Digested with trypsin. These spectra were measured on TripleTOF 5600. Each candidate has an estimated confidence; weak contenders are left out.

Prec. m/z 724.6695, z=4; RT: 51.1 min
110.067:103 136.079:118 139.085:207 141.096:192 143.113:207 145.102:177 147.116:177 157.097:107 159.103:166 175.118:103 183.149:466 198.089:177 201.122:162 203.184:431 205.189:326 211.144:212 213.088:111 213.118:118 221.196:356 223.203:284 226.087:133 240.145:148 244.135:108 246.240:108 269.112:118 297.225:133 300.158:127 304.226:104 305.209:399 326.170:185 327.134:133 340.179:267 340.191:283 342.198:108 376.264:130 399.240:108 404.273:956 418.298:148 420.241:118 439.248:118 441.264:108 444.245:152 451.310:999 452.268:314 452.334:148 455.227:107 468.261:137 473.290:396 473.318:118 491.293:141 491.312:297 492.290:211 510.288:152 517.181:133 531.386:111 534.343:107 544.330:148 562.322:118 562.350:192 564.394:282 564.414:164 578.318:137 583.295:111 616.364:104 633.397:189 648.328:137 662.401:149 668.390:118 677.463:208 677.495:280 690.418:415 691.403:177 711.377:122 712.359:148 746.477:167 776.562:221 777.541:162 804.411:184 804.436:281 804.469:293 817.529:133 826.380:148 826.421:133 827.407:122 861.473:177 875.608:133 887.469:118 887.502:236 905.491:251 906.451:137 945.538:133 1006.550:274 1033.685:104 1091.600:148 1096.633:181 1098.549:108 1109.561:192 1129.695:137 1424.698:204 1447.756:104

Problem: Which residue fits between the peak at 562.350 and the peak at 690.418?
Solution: The difference is 128.068, which corresponds to glutamine (Q), residue mass 128.059.

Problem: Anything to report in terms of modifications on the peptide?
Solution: Yes - an iTRAQ 8-plex tag on the N-terminus and an iTRAQ 8-plex tag on K22.

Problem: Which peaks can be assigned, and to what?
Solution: 451.310 y1 | 404.273 b1 | 690.418 b4 | 305.209 tag ion | 473.290 b2-H2O | 491.312 b2 | 564.394 y2 | 804.436 b5 | 677.495 y3 | 905.491 b6 | 887.502 b6-H2O | 776.562 y4 | 1424.698 b11 | 562.350 b3 | 1109.561 b8 | 326.170 int. DPL | 510.288 int. PLEVA | 544.330 b3-H2O | 1091.600 b8-H2O | 875.608 y5 | 473.318 y6-NH3++ | 342.198 int. LEV | 534.343 a3 | 1033.685 y7

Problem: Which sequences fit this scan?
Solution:
1) [+304.2054]-VSAQNTFGISDPLEVASVVIIK[+304.2054] | 99%